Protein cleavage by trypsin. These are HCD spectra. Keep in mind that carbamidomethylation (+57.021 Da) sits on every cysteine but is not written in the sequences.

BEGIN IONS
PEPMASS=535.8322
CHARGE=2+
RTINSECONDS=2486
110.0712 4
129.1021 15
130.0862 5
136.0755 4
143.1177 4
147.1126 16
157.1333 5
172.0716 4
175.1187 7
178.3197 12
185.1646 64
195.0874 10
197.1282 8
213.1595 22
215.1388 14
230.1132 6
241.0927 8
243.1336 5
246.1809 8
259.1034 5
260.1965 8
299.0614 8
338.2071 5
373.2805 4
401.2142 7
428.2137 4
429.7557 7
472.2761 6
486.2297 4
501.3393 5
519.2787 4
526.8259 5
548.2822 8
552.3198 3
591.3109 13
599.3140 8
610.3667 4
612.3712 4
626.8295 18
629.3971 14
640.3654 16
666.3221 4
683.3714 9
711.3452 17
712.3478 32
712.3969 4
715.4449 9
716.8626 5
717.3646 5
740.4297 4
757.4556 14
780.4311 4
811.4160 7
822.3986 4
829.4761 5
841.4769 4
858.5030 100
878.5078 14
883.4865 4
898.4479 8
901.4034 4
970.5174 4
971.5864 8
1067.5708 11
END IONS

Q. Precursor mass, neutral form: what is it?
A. 1069.650 Da, found by subtracting 1.00728 from the m/z and multiplying the difference by 2.

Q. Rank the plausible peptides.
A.
* VITQQQLLK (0.99)

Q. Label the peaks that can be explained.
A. y1-H2O 129.10, y1-NH3 130.09, y1 147.11, a2 185.16, int. IT-H2O 197.13, b2 213.16, int. IT 215.14, int. TQ 230.11, y2 260.20, y3 373.28, y7^2 429.76, int. TQQQ 486.23, y4 501.34, parent-H2O^2 526.83, y5-NH3 612.37, y5 629.40, y6-NH3 740.43, y6 757.46, y7-NH3 841.48, y7 858.50, y8 971.59
Probably mixed in: ELIANPSDKPAPEVK (3+, m/z 536.63): b2 243.13, y2 246.18, y4 472.28, y6 640.37, y8 883.49, y9 970.52, y10 1067.57